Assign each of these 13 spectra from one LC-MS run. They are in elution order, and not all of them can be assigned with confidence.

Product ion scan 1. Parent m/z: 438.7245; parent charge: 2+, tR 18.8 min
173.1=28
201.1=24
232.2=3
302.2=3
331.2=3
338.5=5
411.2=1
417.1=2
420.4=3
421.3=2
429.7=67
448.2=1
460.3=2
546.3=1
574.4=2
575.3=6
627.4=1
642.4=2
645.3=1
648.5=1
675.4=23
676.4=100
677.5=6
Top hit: TVTDQ(deam)VGR [99%]
Explained peaks: a2 = 173.1, b2 = 201.1, y2 = 232.2, b3 = 302.2, y3 = 331.2, p-H2O 2+ = 429.7, b5 = 546.3, y5 = 575.3, b6 = 645.3, y6 = 676.4, y6 13C = 677.5

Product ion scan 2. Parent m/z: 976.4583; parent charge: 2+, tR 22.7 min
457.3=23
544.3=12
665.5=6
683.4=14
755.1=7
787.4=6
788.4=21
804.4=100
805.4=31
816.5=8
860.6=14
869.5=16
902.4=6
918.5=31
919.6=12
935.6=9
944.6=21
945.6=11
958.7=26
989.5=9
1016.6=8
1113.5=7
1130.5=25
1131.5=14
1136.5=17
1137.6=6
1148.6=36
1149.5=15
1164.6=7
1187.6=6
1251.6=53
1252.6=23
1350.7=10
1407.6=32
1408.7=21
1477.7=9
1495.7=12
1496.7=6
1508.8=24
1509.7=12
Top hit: ITGTATGVDM(ox)ANPM(diox)SPVNK [75%]
Explained peaks: y4 = 457.3, y5 = 544.3, b8-H2O = 683.4, y14 2+ = 755.1, y7-NH3 = 787.4, a9 = 788.4, y7 = 804.4, y7 13C = 805.4, b9 = 816.5, y17-H2O 2+ = 860.6, y17 2+ = 869.5, y8 = 918.5, y8 13C = 919.6, y9 = 989.5, b11-H2O = 1016.6, b12-H2O = 1130.5, y10 = 1136.5, y10 13C = 1137.6, b12 = 1148.6, b12 13C = 1149.5, y11 = 1251.6, y11 13C = 1252.6, y12 = 1350.7, y13 = 1407.6, b15-H2O = 1477.7, b15 = 1495.7, b15 13C = 1496.7, y14 = 1508.8, y14 13C = 1509.7

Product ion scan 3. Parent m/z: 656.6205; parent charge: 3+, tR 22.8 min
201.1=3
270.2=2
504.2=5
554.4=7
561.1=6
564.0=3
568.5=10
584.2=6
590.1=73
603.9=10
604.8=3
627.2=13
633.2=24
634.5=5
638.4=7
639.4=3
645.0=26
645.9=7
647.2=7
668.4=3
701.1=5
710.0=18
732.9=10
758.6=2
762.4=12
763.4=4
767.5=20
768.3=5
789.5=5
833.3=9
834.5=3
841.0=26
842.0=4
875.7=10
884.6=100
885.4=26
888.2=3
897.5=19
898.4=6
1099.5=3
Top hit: AESFDEM(diox)RHAEEITDR [90%]
Explained peaks: b2 = 201.1, b3-H2O = 270.2, y4 = 504.2, y13 3+ = 561.1, y9 2+ = 564.0, b9 2+ = 568.5, y14 3+ = 590.1, b10 2+ = 603.9, y15-H2O 3+ = 627.2, y5 = 633.2, y10 2+ = 645.0, b11 2+ = 668.4, y11 2+ = 710.0, b12 2+ = 732.9, y6 = 762.4, y6 13C = 763.4, y12 2+ = 767.5, b13 2+ = 789.5, y7 = 833.3, y7 13C = 834.5, y13 2+ = 841.0, y14-H2O 2+ or y14-NH3 2+ = 875.7, y14 2+ = 884.6, b15 2+ = 897.5

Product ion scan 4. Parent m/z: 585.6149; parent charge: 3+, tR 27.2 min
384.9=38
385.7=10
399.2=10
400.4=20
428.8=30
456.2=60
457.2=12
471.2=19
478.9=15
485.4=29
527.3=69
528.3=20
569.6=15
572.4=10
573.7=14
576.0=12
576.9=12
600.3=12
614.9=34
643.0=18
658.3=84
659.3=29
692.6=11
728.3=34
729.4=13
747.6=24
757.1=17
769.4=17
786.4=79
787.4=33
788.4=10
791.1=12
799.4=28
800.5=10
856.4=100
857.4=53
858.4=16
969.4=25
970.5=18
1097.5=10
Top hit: M(ox)LE(-h2o)VEQAGIQMAGHSR [85%]
Explained peaks: y3 = 399.2, b7 2+ = 400.4, b8 2+ = 428.8, y4 = 456.2, y4 13C = 457.2, b4 = 471.2, y9 2+ = 478.9, b9 2+ = 485.4, y5 = 527.3, y5 13C = 528.3, b5 = 600.3, b11 2+ = 614.9, y12 2+ = 643.0, y6 = 658.3, y6 13C = 659.3, y13 2+ = 692.6, b6 = 728.3, b6 13C = 729.4, b14 2+ or y14 2+ = 747.6, y7-NH3 = 769.4, y7 = 786.4, y7 13C = 787.4, b15 2+ = 791.1, b7 = 799.4, b7 13C = 800.5, b8 = 856.4, b8 13C = 857.4, b9 = 969.4, b9 13C = 970.5, b10 = 1097.5

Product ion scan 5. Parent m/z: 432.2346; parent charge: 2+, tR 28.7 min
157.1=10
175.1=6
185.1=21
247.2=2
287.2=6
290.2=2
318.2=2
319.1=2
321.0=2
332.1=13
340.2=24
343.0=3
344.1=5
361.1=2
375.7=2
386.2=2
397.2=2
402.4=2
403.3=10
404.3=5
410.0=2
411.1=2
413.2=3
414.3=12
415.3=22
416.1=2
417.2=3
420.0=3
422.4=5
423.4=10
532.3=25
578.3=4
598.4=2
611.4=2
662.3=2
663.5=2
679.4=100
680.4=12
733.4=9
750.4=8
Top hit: LAFVE(me)DR [85%]; LAFVED(me)R [5%]
Positional isomers that this scan does not fully resolve.
Explained peaks for the leading candidate: a2 or y1-H2O = 157.1, y1 = 175.1, b2 = 185.1, y2 = 290.2, b3 = 332.1, y5 2+ = 340.2, a4 = 403.3, b4-H2O = 413.2, b4-NH3 = 414.3, y3-H2O = 415.3, p-H2O 2+ = 423.4, y4 = 532.3, y5-NH3 = 662.3, y5 = 679.4, y5 13C = 680.4, y6-NH3 = 733.4, y6 = 750.4

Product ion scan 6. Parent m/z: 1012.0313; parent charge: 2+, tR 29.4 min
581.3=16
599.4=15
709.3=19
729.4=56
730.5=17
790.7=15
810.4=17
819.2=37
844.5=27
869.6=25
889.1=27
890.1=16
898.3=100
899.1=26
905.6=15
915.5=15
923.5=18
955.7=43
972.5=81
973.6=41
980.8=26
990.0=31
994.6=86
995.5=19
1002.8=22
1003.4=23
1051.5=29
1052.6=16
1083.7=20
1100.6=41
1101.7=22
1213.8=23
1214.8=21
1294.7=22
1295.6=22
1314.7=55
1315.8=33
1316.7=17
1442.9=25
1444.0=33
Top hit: IDGTH(cam)QTLQGADLTVIGAR [70%]
Explained peaks: b5 = 581.3, y6-NH3 = 599.4, b6 = 709.3, y7 = 729.4, y7 13C = 730.5, b7 = 810.4, y15 2+ = 819.2, y8 = 844.5, y16 2+ = 869.6, y17-H2O 2+ = 889.1, y17 2+ = 898.3, b8-H2O = 905.6, y9 = 915.5, b8 = 923.5, y18 2+ = 955.7, y10 = 972.5, y10 13C = 973.6, b9 = 1051.5, b9 13C = 1052.6, y11 = 1100.6, y11 13C = 1101.7, y12 = 1213.8, y12 13C = 1214.8, b12 = 1294.7, b12 13C = 1295.6, y13 = 1314.7, y13 13C = 1315.8, y14 = 1442.9

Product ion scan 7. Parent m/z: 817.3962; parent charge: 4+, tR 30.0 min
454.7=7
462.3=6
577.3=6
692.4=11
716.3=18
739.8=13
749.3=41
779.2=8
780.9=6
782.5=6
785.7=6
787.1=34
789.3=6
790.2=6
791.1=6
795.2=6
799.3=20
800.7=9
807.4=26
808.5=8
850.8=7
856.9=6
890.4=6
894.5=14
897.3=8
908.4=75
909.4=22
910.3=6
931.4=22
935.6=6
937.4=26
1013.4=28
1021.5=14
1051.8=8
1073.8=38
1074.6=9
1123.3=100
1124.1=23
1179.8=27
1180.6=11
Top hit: LDDIELDDNAKPANSHVALNVITDDDGTER at M+1 [70%]; LDDIELDDNAKPAN(deam)SHVALNVITDDDGTER [10%]; LDDIELDDNAKPANSHVALN(deam)VITDDDGTER [5%]
Explained peaks for the leading candidate: y8 2+ = 454.7, y4 = 462.3, y5 = 577.3, y6 = 692.4, b20 3+ = 716.3, b21 3+ = 749.3, b22 3+ = 787.1, y7-H2O = 789.3, y7-NH3 = 790.2, y7 = 807.4, y7 13C = 808.5, y8-H2O = 890.4, y25 3+ = 894.5, b25 3+ = 897.3, y8 = 908.4, y8 13C = 909.4, y26 3+ = 937.4, y28 3+ = 1013.4, y9 = 1021.5, y29 3+ = 1051.8, b20 2+ = 1073.8, b21 2+ = 1123.3, b22 2+ = 1179.8

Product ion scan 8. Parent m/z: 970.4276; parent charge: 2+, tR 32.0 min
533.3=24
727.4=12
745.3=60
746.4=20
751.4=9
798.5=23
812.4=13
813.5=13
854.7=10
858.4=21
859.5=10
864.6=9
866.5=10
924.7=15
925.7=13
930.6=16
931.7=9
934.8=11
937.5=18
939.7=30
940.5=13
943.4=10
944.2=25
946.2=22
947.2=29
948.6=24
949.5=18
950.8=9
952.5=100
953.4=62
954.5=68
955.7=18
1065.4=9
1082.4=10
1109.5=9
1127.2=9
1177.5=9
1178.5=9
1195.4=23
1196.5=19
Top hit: LVVSDLADSELPDGSVDR, carrying an iron(III) ion in place of three protons (+52.911 Da) at an undetermined site [40%]
Explained peaks: y5 = 533.3, y7 = 745.3, y7 13C = 746.4, y8 = 858.4, y8 13C = 859.5, b10 = 1082.4, b11-H2O = 1177.5, b11 = 1195.4, b11 13C = 1196.5

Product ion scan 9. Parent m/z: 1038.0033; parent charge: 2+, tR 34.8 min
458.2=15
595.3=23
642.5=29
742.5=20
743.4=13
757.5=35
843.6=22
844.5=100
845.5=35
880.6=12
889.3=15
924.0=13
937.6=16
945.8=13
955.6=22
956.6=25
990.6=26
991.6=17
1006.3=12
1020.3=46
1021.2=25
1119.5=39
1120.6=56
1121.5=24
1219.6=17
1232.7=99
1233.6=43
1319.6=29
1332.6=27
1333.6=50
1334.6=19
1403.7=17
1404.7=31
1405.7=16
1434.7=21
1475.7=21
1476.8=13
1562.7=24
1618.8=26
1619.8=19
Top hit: no confident match

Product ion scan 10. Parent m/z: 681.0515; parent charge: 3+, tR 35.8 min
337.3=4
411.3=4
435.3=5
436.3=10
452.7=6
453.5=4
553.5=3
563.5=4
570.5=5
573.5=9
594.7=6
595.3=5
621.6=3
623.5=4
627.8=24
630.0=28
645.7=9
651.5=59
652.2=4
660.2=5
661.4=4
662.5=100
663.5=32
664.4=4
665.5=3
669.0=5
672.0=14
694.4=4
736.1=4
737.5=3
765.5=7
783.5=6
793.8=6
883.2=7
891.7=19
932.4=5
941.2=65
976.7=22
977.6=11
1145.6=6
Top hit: TPVIPVASPDPALVNNPVVAA [90%]
Explained peaks: b4 = 411.3, b12 2+ = 573.5, b13 2+ = 630.0, a8 = 737.5, y8 = 783.5, b18 2+ = 891.7, b19 2+ = 941.2, b20 2+ = 976.7, b12 = 1145.6

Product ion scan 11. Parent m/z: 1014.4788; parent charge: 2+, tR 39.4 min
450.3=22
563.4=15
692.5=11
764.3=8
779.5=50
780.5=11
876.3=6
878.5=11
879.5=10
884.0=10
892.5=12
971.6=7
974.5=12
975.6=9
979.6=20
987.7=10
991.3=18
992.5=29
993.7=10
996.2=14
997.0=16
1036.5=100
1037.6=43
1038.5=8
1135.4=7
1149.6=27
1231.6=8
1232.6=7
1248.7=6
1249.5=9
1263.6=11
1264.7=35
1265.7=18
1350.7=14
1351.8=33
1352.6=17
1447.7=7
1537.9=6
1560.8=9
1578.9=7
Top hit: LFDDWSN(deam)LGSISELSTSR [98%]
Explained peaks: y4 = 450.3, y5 = 563.4, y6 = 692.5, b6 = 764.3, y7 = 779.5, y7 13C = 780.5, y8 = 892.5, b8-H2O = 974.5, y9 = 979.6, b8 = 992.5, y10 = 1036.5, y10 13C = 1037.6, y11 = 1149.6, b11-H2O = 1231.6, y12 = 1264.7, y12 13C = 1265.7, y13 = 1351.8, y13 13C = 1352.6, b13-H2O = 1447.7, y14 = 1537.9, b14-H2O = 1560.8, b14 = 1578.9

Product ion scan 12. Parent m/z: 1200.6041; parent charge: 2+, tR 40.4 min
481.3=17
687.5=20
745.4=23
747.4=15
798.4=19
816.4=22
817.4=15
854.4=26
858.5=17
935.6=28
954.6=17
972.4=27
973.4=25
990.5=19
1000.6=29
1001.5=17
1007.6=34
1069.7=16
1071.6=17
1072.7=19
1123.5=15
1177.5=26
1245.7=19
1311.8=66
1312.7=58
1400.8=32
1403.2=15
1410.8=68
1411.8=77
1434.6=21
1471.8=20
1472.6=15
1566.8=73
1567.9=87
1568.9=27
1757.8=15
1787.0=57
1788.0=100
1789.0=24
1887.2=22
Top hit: GVDN(deam)QVGYGVVDPVAALTWDVPK [65%]; GVDNQ(deam)VGYGVVDPVAALTWDVPK [15%]
Positional isomers that this scan does not fully resolve.
Explained peaks for the leading candidate: y6 = 745.4, b8-H2O = 816.4, y7 = 858.5, b10-H2O = 972.4, b10 = 990.5, y9 = 1000.6, y9 13C = 1001.5, y19 2+ = 1007.6, b11-H2O = 1071.6, y12 = 1311.8, y12 13C = 1312.7, b14 = 1400.8, y13 = 1410.8, b15 = 1471.8, b15 13C = 1472.6, y15 = 1566.8, y15 13C = 1567.9, y17 = 1787.0

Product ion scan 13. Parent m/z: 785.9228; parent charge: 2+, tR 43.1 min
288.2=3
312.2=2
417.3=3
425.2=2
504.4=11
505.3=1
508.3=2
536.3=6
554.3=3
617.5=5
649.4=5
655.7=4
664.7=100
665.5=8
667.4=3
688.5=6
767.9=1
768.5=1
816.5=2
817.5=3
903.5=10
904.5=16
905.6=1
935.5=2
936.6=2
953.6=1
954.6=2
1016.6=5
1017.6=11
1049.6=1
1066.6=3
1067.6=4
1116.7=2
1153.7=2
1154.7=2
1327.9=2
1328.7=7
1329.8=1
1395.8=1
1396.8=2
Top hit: EIPDVISQ(deam)ALSELR [95%]
Explained peaks: y2 = 288.2, a3 = 312.2, y3 = 417.3, y4 = 504.4, y4 13C = 505.3, b5-H2O = 536.3, b5 = 554.3, y5 = 617.5, b6-H2O = 649.4, y12 2+ = 664.7, b6 = 667.4, y6 = 688.5, y7 = 817.5, y8 = 904.5, y8 13C = 905.6, b9 = 954.6, y9 = 1017.6, b10-H2O = 1049.6, b10 = 1067.6, b11 = 1154.7, y12 = 1328.7, y12 13C = 1329.8, b13 = 1396.8

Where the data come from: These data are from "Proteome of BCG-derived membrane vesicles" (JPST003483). The sample was sourced from Mycobacterium tuberculosis variant bovis BCG. Conditions of this sample: strain: BCG; material: membrane vesicles; extract: SDS-PAGE in-gel tryptic digest. Proteins were digested with trypsin. The peptides were measured on LTQ Orbitrap Velos Pro. Expect fragment mass errors of up to 0.5 m/z.